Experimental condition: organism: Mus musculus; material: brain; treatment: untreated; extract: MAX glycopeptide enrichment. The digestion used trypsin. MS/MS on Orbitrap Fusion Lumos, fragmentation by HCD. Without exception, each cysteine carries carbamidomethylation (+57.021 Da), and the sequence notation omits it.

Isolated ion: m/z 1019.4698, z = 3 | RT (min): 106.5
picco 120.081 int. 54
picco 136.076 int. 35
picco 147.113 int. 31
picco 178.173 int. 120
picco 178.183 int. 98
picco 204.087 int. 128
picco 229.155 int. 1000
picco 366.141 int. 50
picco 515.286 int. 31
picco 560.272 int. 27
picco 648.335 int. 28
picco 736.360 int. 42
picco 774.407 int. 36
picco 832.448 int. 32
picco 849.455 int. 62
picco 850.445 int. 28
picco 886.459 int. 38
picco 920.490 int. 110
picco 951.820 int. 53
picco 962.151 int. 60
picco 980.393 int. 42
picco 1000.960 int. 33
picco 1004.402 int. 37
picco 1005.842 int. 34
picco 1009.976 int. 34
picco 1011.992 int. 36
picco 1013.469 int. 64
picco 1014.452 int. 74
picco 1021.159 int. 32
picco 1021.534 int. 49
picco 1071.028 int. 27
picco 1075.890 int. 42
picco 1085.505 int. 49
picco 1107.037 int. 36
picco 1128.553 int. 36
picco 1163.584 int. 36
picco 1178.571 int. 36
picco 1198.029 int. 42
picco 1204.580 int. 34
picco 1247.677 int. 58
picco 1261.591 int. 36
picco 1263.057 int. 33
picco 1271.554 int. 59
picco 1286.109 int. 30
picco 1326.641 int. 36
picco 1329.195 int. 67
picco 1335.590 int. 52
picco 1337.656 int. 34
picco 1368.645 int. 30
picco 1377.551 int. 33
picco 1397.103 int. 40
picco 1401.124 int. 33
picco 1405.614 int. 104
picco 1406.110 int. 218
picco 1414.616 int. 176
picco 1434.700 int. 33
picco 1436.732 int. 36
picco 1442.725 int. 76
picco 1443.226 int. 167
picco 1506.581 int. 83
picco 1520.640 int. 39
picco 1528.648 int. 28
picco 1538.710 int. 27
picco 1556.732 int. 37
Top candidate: EMQENDASMQNVVFDYLHATAFQGTPL
Match confidence: 50%
Other possibilities: none
Marked peaks:
229.155 → y2
1406.110 → b25-NH3++
1414.616 → b25++
1405.614 → b25-H2O++
1013.469 → precursor-H2O+++
1271.554 → b22++
120.081 → imm(F)
1335.590 → b23++
1198.029 → b21++
1261.591 → y23-NH3++
136.076 → imm(Y)
1204.580 → y22-NH3++
1377.551 → b12
1263.057 → b22-NH3++
515.286 → y5